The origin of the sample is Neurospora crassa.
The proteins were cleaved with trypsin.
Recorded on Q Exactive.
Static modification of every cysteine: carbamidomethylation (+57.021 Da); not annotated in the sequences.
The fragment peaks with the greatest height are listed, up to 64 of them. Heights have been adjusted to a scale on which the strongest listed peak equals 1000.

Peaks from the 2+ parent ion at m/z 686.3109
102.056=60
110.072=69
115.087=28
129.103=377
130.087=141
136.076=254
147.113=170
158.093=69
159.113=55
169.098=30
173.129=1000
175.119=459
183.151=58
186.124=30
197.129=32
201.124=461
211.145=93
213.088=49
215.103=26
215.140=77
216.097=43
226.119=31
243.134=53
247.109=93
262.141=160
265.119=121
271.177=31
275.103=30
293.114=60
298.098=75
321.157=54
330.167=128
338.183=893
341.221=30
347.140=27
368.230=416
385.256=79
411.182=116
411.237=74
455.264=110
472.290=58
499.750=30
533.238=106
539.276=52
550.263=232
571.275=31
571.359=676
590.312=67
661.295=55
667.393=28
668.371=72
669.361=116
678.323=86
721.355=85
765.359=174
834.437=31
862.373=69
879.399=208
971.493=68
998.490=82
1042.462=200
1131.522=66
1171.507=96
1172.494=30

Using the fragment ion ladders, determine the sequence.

The precursor at m/z 686.3109 with charge 2+ has a neutral mass of 1370.607 Da.

y ions read from the C-terminal end; the starting point is water plus a proton (19.018):
y1 175.119: +156.101 = R
y2 338.183: +163.064 = Y
y4 550.263: +212.080 = a gap that could be D + P
y5 678.323: +128.060 = Q
y6 765.359: +87.036 = S
y7 879.399: +114.040 = N
y8 1042.462: +163.063 = Y
y9 1171.507: +129.045 = E
Taking the last y ion from MH+ leaves 200.11 = a gap that could be L/I + S, or T + V

Series: b; read from: N-terminus; start: a proton (1.007):
b2 201.124: +200.117 = a gap that could be L/I + S, or T + V
b3 330.167: +129.043 = E

Putting the steps together: [gap 200.117]EYNSQ[gap 212.080]YR. This is not a full sequence.

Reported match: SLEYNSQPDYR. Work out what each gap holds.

200.117: SL, 200.116 by calculation
212.080: PD, 212.080 by calculation
The whole peptide comes to 1370.610 Da, against 1370.607 measured.

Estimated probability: 0.99
Ions assigned:
175.119 → y1
338.183 → y2
550.263 → y4
678.323 → y5
765.359 → y6
879.399 → y7
1042.462 → y8
1171.507 → y9
201.124 → b2
330.167 → b3
158.093 → y1-NH3
321.157 → y2-NH3
533.238 → y4-NH3
661.295 → y5-NH3
862.373 → y7-NH3
173.129 → a2
213.088 → internal PD
215.140 → internal LE-CO
216.097 → internal SQ
226.119 → internal QP
243.134 → internal LE
265.119 → internal EY-CO
275.103 → internal EY-H2O
293.114 → internal EY
102.056 → E immonium
136.076 → Y immonium